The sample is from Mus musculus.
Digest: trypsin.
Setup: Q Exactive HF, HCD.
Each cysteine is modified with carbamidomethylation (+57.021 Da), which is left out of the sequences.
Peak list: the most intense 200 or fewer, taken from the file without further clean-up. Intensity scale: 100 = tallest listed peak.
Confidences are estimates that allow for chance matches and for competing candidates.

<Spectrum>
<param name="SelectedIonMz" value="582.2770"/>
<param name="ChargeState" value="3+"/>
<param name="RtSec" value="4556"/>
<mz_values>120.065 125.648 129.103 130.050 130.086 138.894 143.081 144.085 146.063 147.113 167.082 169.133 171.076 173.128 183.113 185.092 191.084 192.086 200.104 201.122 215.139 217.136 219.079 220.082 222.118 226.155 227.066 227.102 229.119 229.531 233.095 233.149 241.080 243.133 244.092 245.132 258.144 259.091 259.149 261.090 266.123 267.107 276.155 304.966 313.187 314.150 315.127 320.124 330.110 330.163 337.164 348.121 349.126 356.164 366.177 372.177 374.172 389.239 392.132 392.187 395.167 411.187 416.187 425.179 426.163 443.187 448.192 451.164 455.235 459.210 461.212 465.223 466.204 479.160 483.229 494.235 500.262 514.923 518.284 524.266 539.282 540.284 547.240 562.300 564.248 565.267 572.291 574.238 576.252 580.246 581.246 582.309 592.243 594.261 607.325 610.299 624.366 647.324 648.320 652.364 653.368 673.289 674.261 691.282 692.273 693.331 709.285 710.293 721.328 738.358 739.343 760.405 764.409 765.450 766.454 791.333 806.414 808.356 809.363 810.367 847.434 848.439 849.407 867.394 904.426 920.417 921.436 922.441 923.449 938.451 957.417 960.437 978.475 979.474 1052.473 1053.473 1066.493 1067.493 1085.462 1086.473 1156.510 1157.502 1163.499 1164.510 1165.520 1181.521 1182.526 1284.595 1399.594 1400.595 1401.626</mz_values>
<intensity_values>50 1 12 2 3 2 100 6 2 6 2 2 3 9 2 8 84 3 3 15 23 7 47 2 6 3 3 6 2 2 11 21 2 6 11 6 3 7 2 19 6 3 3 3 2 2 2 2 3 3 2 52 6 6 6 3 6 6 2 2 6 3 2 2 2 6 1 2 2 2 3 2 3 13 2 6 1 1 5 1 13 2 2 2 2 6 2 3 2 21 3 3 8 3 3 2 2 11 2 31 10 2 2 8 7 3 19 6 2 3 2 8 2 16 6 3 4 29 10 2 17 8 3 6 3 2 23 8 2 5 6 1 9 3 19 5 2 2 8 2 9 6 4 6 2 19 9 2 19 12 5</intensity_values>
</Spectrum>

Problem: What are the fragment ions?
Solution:
120.065,y1
233.149,y2
219.079,b2
348.121,b3
479.160,b4
592.243,b5
957.417,b8
1085.462,b9
1156.510,b10
1399.594,b12
215.139,y2-H2O
572.291,y5-NH3
330.110,b3-H2O
574.238,b5-H2O
191.084,a2
320.124,a3
451.164,a4
564.248,a5
315.127,int(AQD)
337.164,int(HQA)
356.164,int(EML-H2O)
366.177,int(VEH)
374.172,int(EML)
392.132,int(MEM)
395.167,int(EHQ)
443.187,int(QAQD)
466.204,int(EHQA)
494.235,int(VEHQ)
192.086,a2 13C
220.082,b2 13C
349.126,b3 13C
1086.473,b9 13C
1400.595,b12 13C

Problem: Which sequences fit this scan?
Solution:
* SMEMLVEHQAQDILT - 0.99
Further peaks fit a co-eluting peptide: KPSPEILMSLEELEK (3+, m/z 581.64): y1 147.113, b2 226.155, y2 276.155, b3 313.187, y3 389.239, y4 518.284, b5 539.282, y5 647.324, b6 652.364, y6 760.405, b7 765.450, y7 847.434, y8 978.475